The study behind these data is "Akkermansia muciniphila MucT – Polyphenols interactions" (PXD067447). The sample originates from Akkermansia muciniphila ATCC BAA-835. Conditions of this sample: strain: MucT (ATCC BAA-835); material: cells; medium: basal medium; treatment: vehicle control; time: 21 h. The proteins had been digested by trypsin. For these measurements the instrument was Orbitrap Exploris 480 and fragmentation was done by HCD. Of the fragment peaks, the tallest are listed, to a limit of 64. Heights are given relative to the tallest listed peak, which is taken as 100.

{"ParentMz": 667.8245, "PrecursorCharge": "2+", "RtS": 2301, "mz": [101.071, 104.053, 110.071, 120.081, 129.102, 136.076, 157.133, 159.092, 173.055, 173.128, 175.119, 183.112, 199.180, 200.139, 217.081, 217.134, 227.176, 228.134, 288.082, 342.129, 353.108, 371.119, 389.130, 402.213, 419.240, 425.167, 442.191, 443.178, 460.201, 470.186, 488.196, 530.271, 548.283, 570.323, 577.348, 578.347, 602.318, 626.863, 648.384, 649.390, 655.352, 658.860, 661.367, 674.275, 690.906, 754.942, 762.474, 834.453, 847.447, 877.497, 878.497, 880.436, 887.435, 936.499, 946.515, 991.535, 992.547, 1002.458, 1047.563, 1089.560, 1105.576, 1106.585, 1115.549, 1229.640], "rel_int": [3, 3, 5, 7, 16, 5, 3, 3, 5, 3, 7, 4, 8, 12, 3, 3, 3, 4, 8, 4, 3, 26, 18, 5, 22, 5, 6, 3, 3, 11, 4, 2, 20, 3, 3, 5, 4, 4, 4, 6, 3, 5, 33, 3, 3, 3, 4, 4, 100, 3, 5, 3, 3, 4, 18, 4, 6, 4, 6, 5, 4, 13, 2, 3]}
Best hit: DGDTVWIEPFR [99%]
Elemental formula: C61H87N15O19; Error: +3.1 ppm; Protein match: 4Fe-4S ferredoxin iron-sulfur binding domain protein (Amuc_0984, B2UQS8); Measured neutral mass: 1333.634 Da
Peak assignments: 120.08 -> F immonium, 159.09 -> W immonium, 173.06 -> b(2), 175.12 -> y(1), 217.08 -> internal DT, 288.08 -> b(3), 371.12 -> b(4)-H2O, 389.13 -> b(4), 402.21 -> y(3)-NH3, 419.24 -> y(3), 460.20 -> a(5), 470.19 -> b(5)-H2O, 488.20 -> b(5), 530.27 -> y(4)-H2O, 548.28 -> y(4), 661.37 -> y(5), 674.28 -> b(6), 847.45 -> y(6), 946.52 -> y(7), 1047.56 -> y(8)